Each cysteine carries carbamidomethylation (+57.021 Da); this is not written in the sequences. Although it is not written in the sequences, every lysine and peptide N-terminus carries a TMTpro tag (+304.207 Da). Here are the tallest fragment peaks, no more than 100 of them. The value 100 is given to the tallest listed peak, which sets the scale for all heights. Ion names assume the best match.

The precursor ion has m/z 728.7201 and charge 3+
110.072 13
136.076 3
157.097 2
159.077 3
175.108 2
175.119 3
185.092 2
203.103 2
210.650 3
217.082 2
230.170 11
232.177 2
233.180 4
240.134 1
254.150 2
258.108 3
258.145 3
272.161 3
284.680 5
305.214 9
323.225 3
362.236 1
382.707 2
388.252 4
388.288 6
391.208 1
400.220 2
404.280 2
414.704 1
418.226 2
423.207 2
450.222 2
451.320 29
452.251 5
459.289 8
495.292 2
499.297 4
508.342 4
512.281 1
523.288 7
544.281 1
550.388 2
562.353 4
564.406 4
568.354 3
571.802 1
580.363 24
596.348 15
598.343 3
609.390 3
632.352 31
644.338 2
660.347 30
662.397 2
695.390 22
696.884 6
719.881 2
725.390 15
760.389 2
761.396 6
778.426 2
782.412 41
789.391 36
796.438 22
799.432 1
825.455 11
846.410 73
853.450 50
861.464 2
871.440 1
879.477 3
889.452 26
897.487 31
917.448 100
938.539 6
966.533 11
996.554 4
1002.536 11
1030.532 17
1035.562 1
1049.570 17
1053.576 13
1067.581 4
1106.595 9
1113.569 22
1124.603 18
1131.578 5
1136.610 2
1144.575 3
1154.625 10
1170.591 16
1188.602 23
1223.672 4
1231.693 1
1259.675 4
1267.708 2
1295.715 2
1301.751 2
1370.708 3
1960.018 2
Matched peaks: y1 +K (451.32); y2 +Q[+0.9840] (580.36); y3 +D (695.39); y4 +T (796.44); y5 +T (897.49); y6 +V (996.55); y7 +G (1053.58); y8 +T (1154.63); y9 +L (1267.71); b1 +M[+15.9949] (452.25); b2 +A (523.29); b3 +H (660.35); b4 +E (789.39); b5 +G (846.41); b6 +A (917.45); b7 +L (1030.53); b8 +T (1131.58); b9 +G (1188.60); b10^2+ +V (644.34); y2-H2O (562.35); y4-H2O (778.43); y5-H2O (879.48); y7-H2O (1035.56); y8-H2O (1136.61); b2-CH4SO (459.29); b3-CH4SO (596.35); b4-CH4SO (725.39); b5-CH4SO (782.41); b5-H2O^2+ (414.70); b6-CH4SO (853.45); b6-H2O^2+ (450.22); b7-CH4SO (966.53); b8-CH4SO (1067.58); b8-H2O (1113.57); b9-CH4SO (1124.60); b9-H2O (1170.59); b10-CH4SO (1223.67); b11-H2O (1370.71); a2 (495.29); a3 (632.35); a4 (761.40); a6 (889.45); a7 (1002.54); int GV (157.10); int TG (159.08); int TT-CO (175.11); int TT-H2O (185.09); int TT (203.10); int TD (217.08); int TGV-H2O (240.13); int LTG-H2O (254.15); int EGA (258.11); int TGV (258.15); int LTG (272.16); imm. H (110.07); cleaved tag (305.21)
Likeliest peptide: M[+15.9949]AHEGALTGVTTDQ[+0.9840]K
Assignment confidence: 99%
Next best: none
Modified residues: oxidation on M1 and deamidation on Q14
Precursor error: -0.2 ppm
Matched intensity: 84%
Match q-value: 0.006
Organism: Homo sapiens
Order not fixed by the main ion series: none

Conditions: The specimen is from Homo sapiens. Proteolytic enzyme: trypsin. Data were collected on Q Exactive HF-X. Fragments with a clear isotope pattern were recalculated as singly charged ions.